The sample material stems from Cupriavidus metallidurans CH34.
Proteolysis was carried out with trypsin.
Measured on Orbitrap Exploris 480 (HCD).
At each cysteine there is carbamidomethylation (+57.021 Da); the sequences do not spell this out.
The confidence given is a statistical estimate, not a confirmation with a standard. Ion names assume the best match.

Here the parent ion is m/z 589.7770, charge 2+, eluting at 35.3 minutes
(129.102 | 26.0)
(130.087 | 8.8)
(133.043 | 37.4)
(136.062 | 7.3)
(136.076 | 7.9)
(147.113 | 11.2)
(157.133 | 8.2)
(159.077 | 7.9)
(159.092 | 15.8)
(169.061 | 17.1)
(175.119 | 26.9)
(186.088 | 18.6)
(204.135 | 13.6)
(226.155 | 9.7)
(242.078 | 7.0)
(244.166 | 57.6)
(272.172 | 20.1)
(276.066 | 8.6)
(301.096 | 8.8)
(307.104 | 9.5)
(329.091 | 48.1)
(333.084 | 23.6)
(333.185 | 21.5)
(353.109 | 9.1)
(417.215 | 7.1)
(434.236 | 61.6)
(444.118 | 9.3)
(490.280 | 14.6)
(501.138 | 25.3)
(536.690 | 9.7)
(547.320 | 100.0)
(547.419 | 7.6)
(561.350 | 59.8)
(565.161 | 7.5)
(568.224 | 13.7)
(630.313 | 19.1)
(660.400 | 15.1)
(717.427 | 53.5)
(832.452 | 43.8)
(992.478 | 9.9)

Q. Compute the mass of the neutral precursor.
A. 1177.539 Da. Working: subtract the proton mass 1.00728 from the m/z, then multiply by 2.

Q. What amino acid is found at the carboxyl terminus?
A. R, that is, arginine.

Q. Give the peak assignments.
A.
y1	175.119
y3	333.185
y4	434.236
y5	547.320
y6	660.400
y7	717.427
y8	832.452
y9	992.478
y4-NH3	417.215
b2-H2O	169.061
b3-H2O	329.091
b4-H2O	444.118
b5-H2O	501.138
a2	159.077
CD internal	276.066
GCD internal	333.084
C(cam) immonium	133.043

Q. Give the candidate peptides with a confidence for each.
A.
  EGCDGIITSAR 99%

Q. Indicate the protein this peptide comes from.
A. Fe-S oxidoreductase FAD/FMN-containing dehydrogenase oxidoreductase protein (Rmet_0367, Q1LRH3), residues 407 to 417.

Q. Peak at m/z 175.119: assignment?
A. You are looking at y1 at m/z 175.119, which corresponds to the last residue (R), charge 1+.

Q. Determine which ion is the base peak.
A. The peak at m/z 547.320 belongs to y5, i.e. the last 5 residues (ITSAR), charge 1+.